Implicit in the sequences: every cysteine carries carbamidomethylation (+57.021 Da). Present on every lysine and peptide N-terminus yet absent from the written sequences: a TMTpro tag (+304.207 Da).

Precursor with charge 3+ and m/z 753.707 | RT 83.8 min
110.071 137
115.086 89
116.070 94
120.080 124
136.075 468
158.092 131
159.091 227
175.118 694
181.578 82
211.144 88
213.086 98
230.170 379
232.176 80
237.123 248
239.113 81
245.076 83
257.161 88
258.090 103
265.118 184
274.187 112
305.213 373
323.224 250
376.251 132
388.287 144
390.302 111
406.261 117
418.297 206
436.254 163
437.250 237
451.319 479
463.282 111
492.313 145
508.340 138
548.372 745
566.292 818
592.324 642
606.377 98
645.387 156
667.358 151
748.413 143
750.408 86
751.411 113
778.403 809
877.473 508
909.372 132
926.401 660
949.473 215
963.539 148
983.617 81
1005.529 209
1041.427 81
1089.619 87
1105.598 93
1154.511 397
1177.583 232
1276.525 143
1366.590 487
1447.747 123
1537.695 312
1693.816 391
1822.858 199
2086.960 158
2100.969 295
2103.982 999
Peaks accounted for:
136.075	immonium Y
158.092	y(1)-NH3
175.118	y(1)
257.161	y(2)-NH3
274.187	y(2)
305.213	cleaved tag
390.302	a(1)
418.297	b(1)
437.250	y(3)
566.292	y(4)
606.377	b(3)
667.358	b(9)++
909.372	y(7)-NH3
926.401	y(7)
1041.427	y(8)
1105.598	b(7)
1154.511	y(9)
1366.590	y(11)
1447.747	b(10)
1693.816	b(12)
1822.858	b(13)
Suggested sequence: ISTMRPDIDNMDEYVR, very high, 99%
Formula: C89[13C]7H156N24[15N]2O32S2; From protein: Splicing factor 3B subunit 1 (Sf3b1, Q99NB9); Position in protein: 610-625; Taxon: Mus musculus; Specificity: one end was not made by the enzyme; Order not shown by the fragments: S2-T3, M4-R5, P6-D7, M11-D12

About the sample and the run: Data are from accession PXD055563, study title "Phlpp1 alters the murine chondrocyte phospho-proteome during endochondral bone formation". The specimen is from Mus musculus. The sample: material: chondrocytes; extract: total protein (unenriched); fraction: 11. Proteolysis: trypsin. Measurements were performed with Orbitrap Fusion Lumos as the instrument.